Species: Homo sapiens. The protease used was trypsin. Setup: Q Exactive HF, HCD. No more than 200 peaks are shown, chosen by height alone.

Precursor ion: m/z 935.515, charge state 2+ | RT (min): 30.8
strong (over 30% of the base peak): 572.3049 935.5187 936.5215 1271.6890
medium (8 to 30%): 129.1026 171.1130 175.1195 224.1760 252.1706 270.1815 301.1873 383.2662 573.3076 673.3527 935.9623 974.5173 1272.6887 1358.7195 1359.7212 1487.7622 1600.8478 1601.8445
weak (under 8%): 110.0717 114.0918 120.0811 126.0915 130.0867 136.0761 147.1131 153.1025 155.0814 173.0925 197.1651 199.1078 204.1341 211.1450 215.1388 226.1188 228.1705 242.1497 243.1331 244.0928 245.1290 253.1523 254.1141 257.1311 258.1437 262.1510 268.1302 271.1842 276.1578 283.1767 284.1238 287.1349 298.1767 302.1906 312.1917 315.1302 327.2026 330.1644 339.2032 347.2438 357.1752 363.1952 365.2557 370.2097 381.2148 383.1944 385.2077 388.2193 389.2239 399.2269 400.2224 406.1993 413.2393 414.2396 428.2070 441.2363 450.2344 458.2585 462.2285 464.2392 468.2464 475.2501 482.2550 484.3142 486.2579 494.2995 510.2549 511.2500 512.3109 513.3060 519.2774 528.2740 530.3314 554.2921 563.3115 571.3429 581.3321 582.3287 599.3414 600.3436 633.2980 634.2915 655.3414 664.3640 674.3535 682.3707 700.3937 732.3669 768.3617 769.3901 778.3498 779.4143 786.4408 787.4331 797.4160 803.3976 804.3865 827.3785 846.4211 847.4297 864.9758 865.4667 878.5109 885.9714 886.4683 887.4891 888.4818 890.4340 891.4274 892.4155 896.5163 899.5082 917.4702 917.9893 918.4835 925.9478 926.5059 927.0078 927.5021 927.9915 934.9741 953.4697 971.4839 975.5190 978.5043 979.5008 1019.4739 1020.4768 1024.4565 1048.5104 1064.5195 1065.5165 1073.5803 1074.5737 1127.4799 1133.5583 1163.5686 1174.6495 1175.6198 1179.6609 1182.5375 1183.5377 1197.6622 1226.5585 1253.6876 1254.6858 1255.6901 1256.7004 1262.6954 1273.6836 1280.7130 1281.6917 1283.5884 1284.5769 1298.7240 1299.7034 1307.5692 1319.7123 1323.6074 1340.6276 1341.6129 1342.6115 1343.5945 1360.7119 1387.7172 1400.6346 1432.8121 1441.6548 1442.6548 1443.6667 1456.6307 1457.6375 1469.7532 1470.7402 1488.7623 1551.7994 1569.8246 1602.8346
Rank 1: [+42.0106]-VKLESPTVSTLTPSSPGK
Probability correct: 85%
Formula: C82H140N20O29
Explained intensity: 61%
Bonds covered: 16 of 17
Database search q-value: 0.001
From protein: Pyrroline-5-carboxylate reductase 2 (PYCR2, Q96C36)
Protein positions: 290-307
Matched peaks: y1 at 147.11; y2 at 204.13; y3 at 301.19; y4 at 388.22; y5 at 475.25; y6 at 572.30; y7 at 673.35; y8 at 786.44; y9 at 887.49; y10 at 974.52; y11 at 1073.58; y13 at 1271.69; y14 at 1358.72; y15 at 1487.76; y16 at 1600.85; y17^2+ at 864.98; b2 at 270.18; b3 at 383.27; b4 at 512.31; b5 at 599.34; b8 at 896.52; b12 at 1298.72; y1-H2O at 129.10; y1-NH3 at 130.09; y3-H2O at 283.18; y4-H2O at 370.21; y6-H2O at 554.29; y7-H2O at 655.34; y13-H2O at 1253.69; y15-H2O at 1469.75; b2-H2O at 252.17; b2-NH3 at 253.15; b3-H2O at 365.26; b4-H2O at 494.30; b5-H2O at 581.33; b11-H2O at 1179.66; b12-H2O at 1280.71; b12-NH3 at 1281.69; a1 at 114.09; a4 at 484.31; a5 at 571.34; p-H2O^2+ at 926.51; p^2+ at 935.52; internal-PG at 155.08; internal-PT-CO at 171.11; internal-PT at 199.11; internal-TL at 215.14; internal-LE at 243.13; internal-PTV at 298.18; internal-LTP at 312.19; internal-LES at 330.16; internal-SPTV at 385.21; internal-LTPS at 399.23; internal-TLTP at 413.24; internal-KLES at 458.26; internal-PTVST at 486.26; b2 isotope at 271.18; y3 isotope at 302.19; y4 isotope at 389.22; y6 isotope at 573.31; b5 isotope at 600.34; y7 isotope at 674.35; p-H2O^2+ isotope at 927.01; p-H2O^2+ 2nd isotope at 927.50; y10 isotope at 975.52; y13-H2O isotope at 1254.69; y13-H2O 2nd isotope at 1255.69; y13-H2O 3rd isotope at 1256.70; y13 isotope at 1272.69; y13 2nd isotope at 1273.68; y14 isotope at 1359.72; y15 isotope at 1488.76; y16 isotope at 1601.84; y16 2nd isotope at 1602.83